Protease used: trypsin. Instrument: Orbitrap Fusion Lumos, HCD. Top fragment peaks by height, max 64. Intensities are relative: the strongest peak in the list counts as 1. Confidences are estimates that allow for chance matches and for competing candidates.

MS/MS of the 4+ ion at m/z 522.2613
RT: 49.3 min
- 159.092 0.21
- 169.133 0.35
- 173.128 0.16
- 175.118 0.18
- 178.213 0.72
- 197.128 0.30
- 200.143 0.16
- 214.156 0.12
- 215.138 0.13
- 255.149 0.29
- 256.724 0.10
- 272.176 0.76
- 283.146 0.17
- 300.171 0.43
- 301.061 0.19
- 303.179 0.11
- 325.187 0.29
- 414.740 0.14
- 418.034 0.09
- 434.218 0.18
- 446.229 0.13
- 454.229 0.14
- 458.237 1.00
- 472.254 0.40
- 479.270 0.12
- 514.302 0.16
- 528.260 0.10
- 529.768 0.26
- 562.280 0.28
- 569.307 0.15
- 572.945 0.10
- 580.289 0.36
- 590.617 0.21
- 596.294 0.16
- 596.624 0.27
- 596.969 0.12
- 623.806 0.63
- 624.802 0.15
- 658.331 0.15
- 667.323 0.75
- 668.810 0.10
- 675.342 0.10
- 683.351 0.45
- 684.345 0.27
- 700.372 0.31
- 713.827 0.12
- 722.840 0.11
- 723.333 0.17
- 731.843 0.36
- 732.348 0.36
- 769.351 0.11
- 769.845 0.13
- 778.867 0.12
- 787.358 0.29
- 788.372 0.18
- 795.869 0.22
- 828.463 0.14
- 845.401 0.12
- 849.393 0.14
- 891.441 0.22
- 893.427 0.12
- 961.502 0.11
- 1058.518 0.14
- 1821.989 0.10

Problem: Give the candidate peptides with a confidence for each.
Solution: WLPVQESSTDDKK(+114.04)PGER [90%]; alternatively WLPVQESSTDDK(+114.04)KPGER [10%]
The fragments leave the site open.

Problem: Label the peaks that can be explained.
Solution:
- 159.09: Imm-W
- 169.13: internal-PV-CO
- 175.12: y1
- 197.13: internal-PV
- 272.18: a2
- 300.17: b2
- 325.19: internal-PVQ
- 414.74: y6(2+)
- 454.23: internal-PVQE
- 458.24: y4
- 472.25: y7(2+)
- 529.77: y8(2+)
- 580.29: y9(2+)
- 596.29: y15(3+)
- 596.62: y15(3+) isotope
- 623.81: y10(2+)
- 667.32: y11(2+)
- 683.35: y5-NH3
- 700.37: y5
- 722.84: y12-H2O(2+)
- 723.33: y12-NH3(2+)
- 731.84: y12(2+)
- 732.35: y12(2+) isotope
- 787.36: y13-NH3(2+)
- 795.87: y13(2+)
- 828.46: y6
- 845.40: y14(2+)
- 1058.52: y8